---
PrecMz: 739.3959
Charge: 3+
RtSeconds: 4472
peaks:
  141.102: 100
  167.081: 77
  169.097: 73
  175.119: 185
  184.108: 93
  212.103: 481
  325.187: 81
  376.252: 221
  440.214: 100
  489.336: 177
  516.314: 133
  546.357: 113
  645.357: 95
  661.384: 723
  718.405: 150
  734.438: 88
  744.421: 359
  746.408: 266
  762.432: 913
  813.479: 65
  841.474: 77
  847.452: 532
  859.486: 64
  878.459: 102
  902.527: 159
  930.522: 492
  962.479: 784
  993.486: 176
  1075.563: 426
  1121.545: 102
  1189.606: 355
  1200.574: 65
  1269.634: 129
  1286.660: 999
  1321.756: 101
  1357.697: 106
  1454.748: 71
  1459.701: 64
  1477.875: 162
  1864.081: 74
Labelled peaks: 175.119 y1, 516.314 y4, 645.357 y5, 746.408 y6, 847.452 y7, 962.479 y8, 1075.563 y9, 1189.606 y10, 1286.660 y11, 1357.697 y12, 1454.748 y13, 376.252 b1, 489.336 b2, 546.357 b3, 661.384 b4, 762.432 b5, 859.486 b6, 930.522 b7, 1269.634 y11-17, 744.421 b5-18, 841.474 b6-18, 734.438 a5, 902.527 a7, 141.102 internal PA-28, 169.097 internal PA, 184.108 internal PN-28, 212.103 internal PN, 325.187 internal PNI, 440.214 internal PNID
First choice: [+304.2071]-ALGDTPAPNIDTTELVER 99%
PTMs: a TMTpro tag on the N-terminus | Mass error: +0.1 ppm | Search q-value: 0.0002 | Observed mass: 2215.166 Da | Order not shown by the fragments: L15-E17

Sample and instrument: This one is from Rattus norvegicus. Experimental condition: material: hippocampus; time: young adult (8 weeks old at start); tmt mix: ethanol gavage and water gavage rats; fraction: 14. Protein digestion was performed with trypsin. Instrument used: Q Exactive HF.